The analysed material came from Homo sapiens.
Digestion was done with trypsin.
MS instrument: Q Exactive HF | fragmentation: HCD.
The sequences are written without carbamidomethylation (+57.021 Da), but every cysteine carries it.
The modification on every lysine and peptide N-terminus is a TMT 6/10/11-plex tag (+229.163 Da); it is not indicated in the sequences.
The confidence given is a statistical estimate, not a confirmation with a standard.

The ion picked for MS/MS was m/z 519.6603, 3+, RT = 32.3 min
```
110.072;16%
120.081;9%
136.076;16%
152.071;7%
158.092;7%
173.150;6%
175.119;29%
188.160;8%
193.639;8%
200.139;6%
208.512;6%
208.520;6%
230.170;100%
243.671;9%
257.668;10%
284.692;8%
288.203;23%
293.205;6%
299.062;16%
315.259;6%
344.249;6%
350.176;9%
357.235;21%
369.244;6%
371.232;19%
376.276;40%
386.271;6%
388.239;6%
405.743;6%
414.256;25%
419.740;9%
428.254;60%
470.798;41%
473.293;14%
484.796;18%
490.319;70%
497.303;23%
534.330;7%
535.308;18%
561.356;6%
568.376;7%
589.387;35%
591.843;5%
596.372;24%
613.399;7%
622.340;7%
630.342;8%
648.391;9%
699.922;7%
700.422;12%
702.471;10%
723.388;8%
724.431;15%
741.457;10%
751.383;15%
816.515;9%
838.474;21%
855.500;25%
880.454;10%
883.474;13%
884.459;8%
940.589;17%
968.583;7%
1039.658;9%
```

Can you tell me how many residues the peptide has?
Length: 9 residues.

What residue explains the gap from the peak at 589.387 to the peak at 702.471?
gap=113.084; residue=leucine or isoleucine (L/I); residue mass=113.084

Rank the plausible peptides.
* RQVQNLVNK - 99%

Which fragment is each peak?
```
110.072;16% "unassigned"
120.081;9% "unassigned"
136.076;16% "unassigned"
152.071;7% "unassigned"
158.092;7% "unassigned"
173.150;6% "unassigned"
175.119;29% "unassigned"
188.160;8% "unassigned"
193.639;8% "b1²⁺"
200.139;6% "unassigned"
208.512;6% "unassigned"
208.520;6% "unassigned"
230.170;100% "intact tag"
243.671;9% "unassigned"
257.668;10% "b2²⁺"
284.692;8% "unassigned"
288.203;23% "unassigned"
293.205;6% "unassigned"
299.062;16% "unassigned"
315.259;6% "unassigned"
344.249;6% "unassigned"
350.176;9% "unassigned"
357.235;21% "unassigned"
369.244;6% "unassigned"
371.232;19% "b4²⁺"
376.276;40% "y1"
386.271;6% "b1"
388.239;6% "unassigned"
405.743;6% "unassigned"
414.256;25% "unassigned"
419.740;9% "b5-NH3²⁺"
428.254;60% "b5²⁺"
470.798;41% "unassigned"
473.293;14% "y2-NH3"
484.796;18% "b6²⁺"
490.319;70% "y2"
497.303;23% "b2-NH3"
534.330;7% "b7²⁺"
535.308;18% "unassigned"
561.356;6% "unassigned"
568.376;7% "unassigned"
589.387;35% "y3"
591.843;5% "unassigned"
596.372;24% "b3-NH3"
613.399;7% "b3"
622.340;7% "unassigned"
630.342;8% "unassigned"
648.391;9% "unassigned"
699.922;7% "unassigned"
700.422;12% "unassigned"
702.471;10% "y4"
723.388;8% "unassigned"
724.431;15% "b4-NH3"
741.457;10% "b4"
751.383;15% "unassigned"
816.515;9% "y5"
838.474;21% "b5-NH3"
855.500;25% "b5"
880.454;10% "unassigned"
883.474;13% "unassigned"
884.459;8% "unassigned"
940.589;17% "a6"
968.583;7% "b6"
1039.658;9% "unassigned"
```

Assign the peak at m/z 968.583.
The peak at m/z 968.583 is b6: the first 6 residues (RQVQNL), charge 1+.